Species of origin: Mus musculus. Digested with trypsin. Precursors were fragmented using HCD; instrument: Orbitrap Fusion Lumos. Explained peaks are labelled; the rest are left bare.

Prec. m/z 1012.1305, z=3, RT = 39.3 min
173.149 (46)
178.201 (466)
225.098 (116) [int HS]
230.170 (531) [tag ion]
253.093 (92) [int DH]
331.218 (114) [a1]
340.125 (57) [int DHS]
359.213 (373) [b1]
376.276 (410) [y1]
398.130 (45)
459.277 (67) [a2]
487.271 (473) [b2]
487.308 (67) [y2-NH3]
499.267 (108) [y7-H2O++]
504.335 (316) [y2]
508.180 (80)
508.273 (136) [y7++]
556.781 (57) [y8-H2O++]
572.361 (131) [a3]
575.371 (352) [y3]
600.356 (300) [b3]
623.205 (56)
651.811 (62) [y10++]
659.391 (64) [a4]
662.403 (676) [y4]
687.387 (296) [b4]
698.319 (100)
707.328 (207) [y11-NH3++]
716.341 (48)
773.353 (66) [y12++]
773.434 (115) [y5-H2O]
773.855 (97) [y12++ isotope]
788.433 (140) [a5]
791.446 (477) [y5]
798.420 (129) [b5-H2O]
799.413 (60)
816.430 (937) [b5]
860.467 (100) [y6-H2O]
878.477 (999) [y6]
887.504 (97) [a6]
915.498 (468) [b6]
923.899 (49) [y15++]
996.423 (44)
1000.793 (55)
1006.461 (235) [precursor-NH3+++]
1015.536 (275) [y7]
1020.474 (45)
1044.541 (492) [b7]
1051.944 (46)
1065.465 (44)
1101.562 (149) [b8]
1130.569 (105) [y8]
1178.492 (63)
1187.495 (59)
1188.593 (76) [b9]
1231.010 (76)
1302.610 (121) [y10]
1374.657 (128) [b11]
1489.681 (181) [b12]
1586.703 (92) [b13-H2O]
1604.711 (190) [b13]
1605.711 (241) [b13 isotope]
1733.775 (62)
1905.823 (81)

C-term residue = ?
Lysine, i.e. K.

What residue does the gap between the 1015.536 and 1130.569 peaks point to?
The gap equals 115.033 and corresponds to aspartate (D), which has a residue mass of 115.027.

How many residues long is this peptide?
Number of residues: 24.

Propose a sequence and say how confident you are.
* [TMT6plex]-EQLSEVEGSGEDDQGDDHSESAQK[TMT6plex]: very strong

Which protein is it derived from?
Ubiquitin carboxyl-terminal hydrolase 4 (Usp4, P35123), residues 672 to 695.